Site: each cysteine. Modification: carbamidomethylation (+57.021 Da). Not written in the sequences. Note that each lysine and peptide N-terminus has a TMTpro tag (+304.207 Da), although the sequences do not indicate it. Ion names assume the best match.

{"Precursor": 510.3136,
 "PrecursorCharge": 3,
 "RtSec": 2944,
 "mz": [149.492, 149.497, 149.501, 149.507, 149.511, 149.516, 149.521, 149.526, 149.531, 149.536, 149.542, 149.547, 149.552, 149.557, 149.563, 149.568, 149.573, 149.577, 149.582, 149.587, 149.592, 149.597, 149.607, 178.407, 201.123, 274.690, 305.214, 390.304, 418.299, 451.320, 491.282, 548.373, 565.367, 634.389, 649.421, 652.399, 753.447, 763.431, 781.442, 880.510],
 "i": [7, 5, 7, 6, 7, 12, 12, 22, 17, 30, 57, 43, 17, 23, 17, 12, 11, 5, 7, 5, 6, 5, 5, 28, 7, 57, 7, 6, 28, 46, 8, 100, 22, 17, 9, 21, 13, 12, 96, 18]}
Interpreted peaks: [(201.123, "internal-VT"), (274.690, "y2++"), (305.214, "intact tag"), (390.304, "a1"), (418.299, "b1"), (451.320, "y1"), (548.373, "y2"), (565.367, "b2"), (634.389, "b3-H2O"), (649.421, "y3"), (652.399, "b3"), (753.447, "a4"), (763.431, "b4-H2O"), (781.442, "b4"), (880.510, "b5")]
Leading candidate: IFSEVTPK 99%
Modified residues: only the fixed ones; Formula: C59[13C]14H119N11[15N]4O19; Precursor error: +2.1 ppm; Backbone bonds with an ion: 7 of 7; Protein match: NAD-dependent protein deacetylase sirtuin-2 (SIRT2, Q8IXJ6); Neutral mass: 1527.919 Da

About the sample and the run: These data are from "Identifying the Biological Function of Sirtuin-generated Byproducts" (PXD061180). The sample is from Homo sapiens. The proteins underwent trypsin digestion. The instrument in this experiment was Orbitrap Fusion Lumos; ions were fragmented by HCD.